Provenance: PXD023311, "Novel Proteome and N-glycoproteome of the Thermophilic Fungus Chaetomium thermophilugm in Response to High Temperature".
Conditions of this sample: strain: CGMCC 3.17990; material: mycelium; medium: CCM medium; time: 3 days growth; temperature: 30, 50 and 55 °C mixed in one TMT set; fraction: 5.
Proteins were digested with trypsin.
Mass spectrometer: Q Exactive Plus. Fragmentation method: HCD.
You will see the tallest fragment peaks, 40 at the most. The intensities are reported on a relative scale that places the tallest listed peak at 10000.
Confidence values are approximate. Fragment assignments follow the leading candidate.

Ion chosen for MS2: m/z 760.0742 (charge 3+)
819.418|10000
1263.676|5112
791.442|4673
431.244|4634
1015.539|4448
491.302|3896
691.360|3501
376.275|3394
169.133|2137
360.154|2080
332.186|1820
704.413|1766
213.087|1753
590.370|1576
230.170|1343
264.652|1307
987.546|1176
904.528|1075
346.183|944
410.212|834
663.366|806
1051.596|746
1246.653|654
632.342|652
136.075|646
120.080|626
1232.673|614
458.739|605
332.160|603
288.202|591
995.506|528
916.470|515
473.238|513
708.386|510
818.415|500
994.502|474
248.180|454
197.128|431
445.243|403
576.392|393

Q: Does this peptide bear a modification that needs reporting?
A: Yes. The peptide carries the following: a TMT 6/10/11-plex tag on the N-terminus and a TMT 6/10/11-plex tag on K16.

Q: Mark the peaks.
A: 120.08 [Imm-F]; 136.08 [Imm-Y]; 169.13 [int. PV-CO]; 197.13 [int. PV]; 213.09 [int. PD]; 230.17 [intact tag]; 360.15 [int. PDF]; 376.28 [y1]; 431.24 [b2]; 473.24 [int. PDFL]; 491.30 [y2]; 590.37 [y3]; 632.34 [y9^2]; 663.37 [a4]; 691.36 [b4]; 704.41 [y4]; 791.44 [y5]; 819.42 [b5]; 904.53 [y6]; 916.47 [b6]; 987.55 [a7]; 1015.54 [b7]; 1051.60 [y7]; 1246.65 [y9-NH3]; 1263.68 [y9]

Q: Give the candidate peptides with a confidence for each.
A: (tmt)-SNPYQPVPDFLSNVDK(tmt)
Certainty: 0.99